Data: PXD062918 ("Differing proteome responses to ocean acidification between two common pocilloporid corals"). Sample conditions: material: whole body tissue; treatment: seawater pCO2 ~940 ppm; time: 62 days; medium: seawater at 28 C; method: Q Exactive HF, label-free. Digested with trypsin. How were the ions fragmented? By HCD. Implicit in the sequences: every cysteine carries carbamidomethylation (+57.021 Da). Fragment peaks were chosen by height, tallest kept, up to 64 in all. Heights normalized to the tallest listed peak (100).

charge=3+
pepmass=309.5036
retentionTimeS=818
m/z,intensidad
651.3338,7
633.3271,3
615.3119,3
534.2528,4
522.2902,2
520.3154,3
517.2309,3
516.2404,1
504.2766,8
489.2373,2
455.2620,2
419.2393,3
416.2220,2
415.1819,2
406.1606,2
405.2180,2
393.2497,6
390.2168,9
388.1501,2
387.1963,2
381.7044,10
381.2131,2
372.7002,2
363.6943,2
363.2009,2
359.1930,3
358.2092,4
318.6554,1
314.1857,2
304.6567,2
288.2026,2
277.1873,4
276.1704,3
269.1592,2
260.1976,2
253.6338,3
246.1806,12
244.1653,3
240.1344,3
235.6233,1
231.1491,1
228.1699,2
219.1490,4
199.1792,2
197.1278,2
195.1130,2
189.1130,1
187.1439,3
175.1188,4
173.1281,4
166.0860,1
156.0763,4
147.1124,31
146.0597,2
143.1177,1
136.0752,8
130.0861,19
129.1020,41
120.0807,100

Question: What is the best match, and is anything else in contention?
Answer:
#1 FKEEFVK, probability 99%

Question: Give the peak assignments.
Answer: imm. F 120.0807 | y1-H2O 129.1020 | y1-NH3 130.0861 | y1 147.1124 | y3²⁺ 197.1278 | y2-H2O 228.1699 | y2 246.1806 | b2 276.1704 | y6-H2O²⁺ 381.2131 | y6-NH3²⁺ 381.7044 | int EEF-H2O 388.1501 | y6²⁺ 390.2168 | y3 393.2497 | int EEF 406.1606 | y4-H2O 504.2766 | b4-H2O 516.2404 | b4-NH3 517.2309 | y4 522.2902 | b4 534.2528 | y5-H2O 633.3271 | y5 651.3338

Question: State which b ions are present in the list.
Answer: b2 and b4.